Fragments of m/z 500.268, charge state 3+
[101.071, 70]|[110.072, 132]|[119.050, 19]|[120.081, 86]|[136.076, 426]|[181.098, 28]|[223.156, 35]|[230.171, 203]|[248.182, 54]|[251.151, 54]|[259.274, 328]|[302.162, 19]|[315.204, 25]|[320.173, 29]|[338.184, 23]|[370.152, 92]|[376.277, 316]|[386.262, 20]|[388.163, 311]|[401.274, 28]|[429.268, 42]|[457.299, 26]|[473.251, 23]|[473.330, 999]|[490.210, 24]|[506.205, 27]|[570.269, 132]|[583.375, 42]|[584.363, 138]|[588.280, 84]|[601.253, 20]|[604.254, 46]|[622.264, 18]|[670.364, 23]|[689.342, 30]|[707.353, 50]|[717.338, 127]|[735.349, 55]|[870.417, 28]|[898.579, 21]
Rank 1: SYHISFYQPK[TMT6plex]
Confidence: 99%
PTMs: a TMT 6/10/11-plex tag on K10 | Molecular formula: C69[13C]4H104N15[15N]O18 | Share of listed intensity explained: 80% | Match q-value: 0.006 | Protein match: Inner spore coat protein H (cotH, Q45535) | Protein positions: 61-70
Peak assignments:
imm Q	101.071
imm H	110.072
imm F	120.081
imm Y	136.076
HI-CO internal	223.156
whole tag	230.171
HI internal	251.151
HIS-H2O internal	320.173
HIS internal	338.184
b3-H2O+	370.152
y1+	376.277
b3+	388.163
y2+	473.330
b5-H2O+	570.269
y3-H2O+	583.375
y3-NH3+	584.363
b5+	588.280
a6+	707.353
b6-H2O+	717.338
b6+	735.349

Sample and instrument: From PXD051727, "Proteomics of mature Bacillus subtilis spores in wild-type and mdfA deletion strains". This sample is of Bacillus subtilis PY79 origin. Recorded for this sample: strain: PY79; material: mature spores; extract: high pH reversed-phase peptide fraction; fraction: 4. Digestion was done with trypsin. The mass spectrometer used for acquisition was Orbitrap Fusion.